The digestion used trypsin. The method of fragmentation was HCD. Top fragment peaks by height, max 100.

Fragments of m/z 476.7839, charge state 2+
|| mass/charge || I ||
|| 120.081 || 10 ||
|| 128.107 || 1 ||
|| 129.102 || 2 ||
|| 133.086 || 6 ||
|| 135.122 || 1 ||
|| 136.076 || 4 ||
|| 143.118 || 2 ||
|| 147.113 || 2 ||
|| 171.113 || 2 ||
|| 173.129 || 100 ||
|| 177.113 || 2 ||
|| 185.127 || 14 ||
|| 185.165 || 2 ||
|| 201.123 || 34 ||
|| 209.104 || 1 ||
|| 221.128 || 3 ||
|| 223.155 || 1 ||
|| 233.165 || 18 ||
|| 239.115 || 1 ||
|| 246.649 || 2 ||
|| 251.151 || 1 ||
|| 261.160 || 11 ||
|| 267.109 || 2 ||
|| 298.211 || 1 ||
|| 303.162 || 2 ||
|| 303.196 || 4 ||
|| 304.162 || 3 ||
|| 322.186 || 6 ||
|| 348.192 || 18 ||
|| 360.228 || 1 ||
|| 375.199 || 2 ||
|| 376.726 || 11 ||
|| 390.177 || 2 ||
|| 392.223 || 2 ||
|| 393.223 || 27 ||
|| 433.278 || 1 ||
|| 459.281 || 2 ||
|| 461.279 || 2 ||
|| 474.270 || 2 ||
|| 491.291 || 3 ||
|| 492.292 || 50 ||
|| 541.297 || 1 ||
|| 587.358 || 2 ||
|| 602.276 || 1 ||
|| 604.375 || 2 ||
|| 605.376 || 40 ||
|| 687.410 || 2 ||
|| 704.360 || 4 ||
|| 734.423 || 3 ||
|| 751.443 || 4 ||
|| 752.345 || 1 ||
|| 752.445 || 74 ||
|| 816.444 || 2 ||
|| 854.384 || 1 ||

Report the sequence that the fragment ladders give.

Precursor neutral mass is 951.553 Da (m/z 476.7839, charge state 2+).

y series | from C-terminus | start H2O + H+ (19.018):
y1 185.127: +166.109 = R(+10.01)
y2 322.186: +137.059 = H
y3 393.223: +71.037 = A
y4 492.292: +99.069 = V
y5 605.376: +113.084 = L/I
y6 752.445: +147.069 = F
What is left from the last y ion to MH+: 200.12 = a gap that could be L/I + S, or T + V

The b ladder begins at 1.007 (a proton) and is read from the N-terminus:
b2 201.123: +200.116 = a gap that could be L/I + S, or T + V
b3 348.192: +147.069 = F
b4 461.279: +113.087 = L/I

What the steps support is <gap 200.116>FLVAHR[+10.0083]; they leave the rest open. Any L could be I.

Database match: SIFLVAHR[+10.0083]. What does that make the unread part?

200.116 Da is SI, whose residues add up to 200.116.
Calculated mass 951.553 Da; observed 951.553 Da.

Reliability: 0.99
Annotation: 120.081 (immonium F), 143.118 (int. VA-CO), 171.113 (int. VA), 173.129 (a2), 185.127 (y1), 201.123 (b2), 209.104 (int. AH), 233.165 (int. IF-CO), 246.649 (y4 2+), 261.160 (int. IF), 322.186 (y2), 348.192 (b3), 360.228 (int. FLV), 376.726 (y6 2+), 393.223 (y3), 433.278 (a4), 461.279 (b4), 492.292 (y4), 605.376 (y5), 752.445 (y6)